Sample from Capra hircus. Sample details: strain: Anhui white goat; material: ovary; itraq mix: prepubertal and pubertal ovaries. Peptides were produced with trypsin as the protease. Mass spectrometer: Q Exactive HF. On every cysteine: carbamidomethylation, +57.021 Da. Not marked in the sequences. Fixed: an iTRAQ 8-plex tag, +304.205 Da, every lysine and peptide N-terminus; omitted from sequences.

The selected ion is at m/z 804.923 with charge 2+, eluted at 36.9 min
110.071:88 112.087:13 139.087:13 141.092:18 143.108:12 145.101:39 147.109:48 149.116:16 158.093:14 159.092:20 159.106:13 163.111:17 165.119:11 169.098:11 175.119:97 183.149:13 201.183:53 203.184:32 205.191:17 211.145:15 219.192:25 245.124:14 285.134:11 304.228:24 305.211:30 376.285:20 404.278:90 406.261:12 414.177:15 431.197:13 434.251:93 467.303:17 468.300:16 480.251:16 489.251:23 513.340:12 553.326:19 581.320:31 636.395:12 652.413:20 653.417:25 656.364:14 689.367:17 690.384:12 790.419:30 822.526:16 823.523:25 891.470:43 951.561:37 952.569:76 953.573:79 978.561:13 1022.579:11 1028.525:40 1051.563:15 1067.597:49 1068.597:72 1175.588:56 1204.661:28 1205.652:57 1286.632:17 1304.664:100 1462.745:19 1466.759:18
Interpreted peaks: 175.119 y1, 689.367 y6, 790.419 y7, 891.470 y8, 1028.525 y9, 1175.588 y10, 434.251 b1, 581.320 b2, 489.251 b6(2+), 158.093 y1-NH3, 245.124 y2-NH3, 431.197 y3-NH3, 480.251 b6-H2O(2+), 406.261 a1, 553.326 a2, 690.384 a3, 110.071 imm H, 112.087 imm R-NH3, 159.092 imm W, 305.211 intact tag
Top candidate: EFHTTGLAWSR (0.99)
Molecular formula: C66[13C]7H109N20[15N]O20
Bond coverage: 7 of 10
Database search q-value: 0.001
Precursor neutral mass: 1607.831 Da
Residues whose order the peaks leave open: L7-S10